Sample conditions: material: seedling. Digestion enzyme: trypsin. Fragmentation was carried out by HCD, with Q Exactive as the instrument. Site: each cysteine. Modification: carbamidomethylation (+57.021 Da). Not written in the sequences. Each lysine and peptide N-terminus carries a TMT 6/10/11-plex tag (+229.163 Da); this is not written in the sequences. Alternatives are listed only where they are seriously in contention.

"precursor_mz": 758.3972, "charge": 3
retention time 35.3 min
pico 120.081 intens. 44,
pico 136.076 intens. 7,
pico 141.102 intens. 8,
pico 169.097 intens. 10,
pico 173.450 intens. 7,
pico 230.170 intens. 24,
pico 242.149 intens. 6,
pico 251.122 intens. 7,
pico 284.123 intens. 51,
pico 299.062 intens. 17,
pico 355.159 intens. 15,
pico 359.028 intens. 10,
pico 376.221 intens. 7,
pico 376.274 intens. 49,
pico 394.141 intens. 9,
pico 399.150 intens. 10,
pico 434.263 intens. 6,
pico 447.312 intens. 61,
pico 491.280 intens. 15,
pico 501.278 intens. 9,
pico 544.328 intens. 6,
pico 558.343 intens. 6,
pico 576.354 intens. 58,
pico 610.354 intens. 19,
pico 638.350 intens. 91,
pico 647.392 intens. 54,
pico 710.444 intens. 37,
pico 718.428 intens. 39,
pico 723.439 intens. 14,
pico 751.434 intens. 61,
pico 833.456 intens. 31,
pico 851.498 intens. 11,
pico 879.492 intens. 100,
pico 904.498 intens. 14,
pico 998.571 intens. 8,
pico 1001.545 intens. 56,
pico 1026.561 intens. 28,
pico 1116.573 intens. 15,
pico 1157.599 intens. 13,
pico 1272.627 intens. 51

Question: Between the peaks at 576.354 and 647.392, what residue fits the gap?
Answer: A residue mass of 71.037, that of alanine (A), matches the observed gap of 71.038.

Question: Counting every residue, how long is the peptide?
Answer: Residue count: 17.

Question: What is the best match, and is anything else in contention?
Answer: GFGFIQFMDPADAAEAK, probability 0.99

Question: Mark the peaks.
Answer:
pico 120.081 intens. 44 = Imm-F,
pico 136.076 intens. 7 = ?,
pico 141.102 intens. 8 = internal PA-CO,
pico 169.097 intens. 10 = internal PA,
pico 173.450 intens. 7 = ?,
pico 230.170 intens. 24 = intact tag,
pico 242.149 intens. 6 = internal IQ,
pico 251.122 intens. 7 = ?,
pico 284.123 intens. 51 = internal DPA,
pico 299.062 intens. 17 = ?,
pico 355.159 intens. 15 = internal PADA,
pico 359.028 intens. 10 = ?,
pico 376.221 intens. 7 = ?,
pico 376.274 intens. 49 = y1,
pico 394.141 intens. 9 = internal FMD,
pico 399.150 intens. 10 = internal DPAD,
pico 434.263 intens. 6 = b2,
pico 447.312 intens. 61 = y2,
pico 491.280 intens. 15 = b3,
pico 501.278 intens. 9 = y8(2+),
pico 544.328 intens. 6 = ?,
pico 558.343 intens. 6 = y3-H2O,
pico 576.354 intens. 58 = y3,
pico 610.354 intens. 19 = a4,
pico 638.350 intens. 91 = b4,
pico 647.392 intens. 54 = y4,
pico 710.444 intens. 37 = ?,
pico 718.428 intens. 39 = y5,
pico 723.439 intens. 14 = a5,
pico 751.434 intens. 61 = b5,
pico 833.456 intens. 31 = y6,
pico 851.498 intens. 11 = a6,
pico 879.492 intens. 100 = b6,
pico 904.498 intens. 14 = y7,
pico 998.571 intens. 8 = a7,
pico 1001.545 intens. 56 = y8,
pico 1026.561 intens. 28 = b7,
pico 1116.573 intens. 15 = y9,
pico 1157.599 intens. 13 = b8,
pico 1272.627 intens. 51 = b9

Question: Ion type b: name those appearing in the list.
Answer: b2, b3, b4, b5, b6, b7, b8 and b9.